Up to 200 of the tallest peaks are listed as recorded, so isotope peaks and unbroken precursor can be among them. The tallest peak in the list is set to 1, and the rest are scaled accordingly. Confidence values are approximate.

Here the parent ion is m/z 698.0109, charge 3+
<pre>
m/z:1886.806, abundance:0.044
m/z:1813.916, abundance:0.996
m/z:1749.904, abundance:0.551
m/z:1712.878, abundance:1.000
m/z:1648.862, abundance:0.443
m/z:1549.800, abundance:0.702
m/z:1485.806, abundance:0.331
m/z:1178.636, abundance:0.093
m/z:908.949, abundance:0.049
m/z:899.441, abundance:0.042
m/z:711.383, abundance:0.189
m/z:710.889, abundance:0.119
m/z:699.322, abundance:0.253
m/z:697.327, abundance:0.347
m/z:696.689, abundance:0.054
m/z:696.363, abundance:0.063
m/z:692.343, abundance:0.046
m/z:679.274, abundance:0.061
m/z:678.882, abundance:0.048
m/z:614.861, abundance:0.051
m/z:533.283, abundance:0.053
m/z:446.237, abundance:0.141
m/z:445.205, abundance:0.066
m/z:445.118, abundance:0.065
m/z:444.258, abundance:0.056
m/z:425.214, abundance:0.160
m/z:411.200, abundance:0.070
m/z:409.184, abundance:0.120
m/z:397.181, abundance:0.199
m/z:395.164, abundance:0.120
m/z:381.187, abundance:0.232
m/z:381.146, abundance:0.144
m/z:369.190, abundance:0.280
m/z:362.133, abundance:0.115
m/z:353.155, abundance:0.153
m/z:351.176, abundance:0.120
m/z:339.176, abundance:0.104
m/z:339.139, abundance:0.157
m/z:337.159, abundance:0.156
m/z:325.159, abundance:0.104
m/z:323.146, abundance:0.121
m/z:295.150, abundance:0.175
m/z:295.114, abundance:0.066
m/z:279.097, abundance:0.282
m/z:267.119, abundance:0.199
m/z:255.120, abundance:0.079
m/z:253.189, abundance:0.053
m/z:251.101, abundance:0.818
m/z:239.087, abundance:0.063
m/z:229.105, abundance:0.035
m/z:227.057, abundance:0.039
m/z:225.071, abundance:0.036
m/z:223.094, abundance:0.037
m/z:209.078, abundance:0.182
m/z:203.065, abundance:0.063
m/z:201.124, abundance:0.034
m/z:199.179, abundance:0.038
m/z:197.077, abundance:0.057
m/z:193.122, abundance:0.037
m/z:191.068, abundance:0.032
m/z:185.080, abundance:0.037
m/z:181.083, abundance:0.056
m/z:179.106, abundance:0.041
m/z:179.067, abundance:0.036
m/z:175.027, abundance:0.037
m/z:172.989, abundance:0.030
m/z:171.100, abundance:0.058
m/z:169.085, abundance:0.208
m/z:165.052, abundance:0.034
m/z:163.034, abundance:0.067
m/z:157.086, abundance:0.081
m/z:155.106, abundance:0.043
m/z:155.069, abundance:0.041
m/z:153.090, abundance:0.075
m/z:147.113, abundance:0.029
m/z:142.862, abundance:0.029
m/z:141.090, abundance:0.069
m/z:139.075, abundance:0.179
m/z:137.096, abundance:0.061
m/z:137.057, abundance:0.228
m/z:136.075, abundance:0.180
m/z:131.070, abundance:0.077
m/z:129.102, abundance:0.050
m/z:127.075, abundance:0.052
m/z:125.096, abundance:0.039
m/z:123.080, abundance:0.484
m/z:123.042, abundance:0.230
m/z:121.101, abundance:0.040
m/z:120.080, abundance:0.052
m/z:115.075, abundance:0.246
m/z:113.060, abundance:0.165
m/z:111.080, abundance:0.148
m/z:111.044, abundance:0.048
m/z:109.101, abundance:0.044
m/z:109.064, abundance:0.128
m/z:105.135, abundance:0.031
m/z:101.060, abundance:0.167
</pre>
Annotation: 533.283 y8^2, 1178.636 y9, 710.889 y11^2, 1549.800 y12, 1712.878 y13, 1813.916 y14, 279.097 b2, 1485.806 y12-CH4SO, 362.133 b3-H2O, 251.101 a2, 692.343 precursor-NH3^3, 120.080 immonium F, 136.075 immonium Y
Peptide: DYTYEELLNRVFNIM(ox)R 0.90
Chemical formula: C93H142N24O29S; Calculated monoisotopic mass: 2091.0095 Da; Mass error: +0.6 ppm; Explained intensity: 34%; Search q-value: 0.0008; Residues whose order the peaks leave open: D1-Y2, E6-L7, N9-R16

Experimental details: Species in the dataset: Homo sapiens and Mus musculus. The sample: method: HCD, Orbitrap MS/MS peak list (MaxQuant). The protease here was trypsin. Note that fragments of known charge are reported as if singly charged.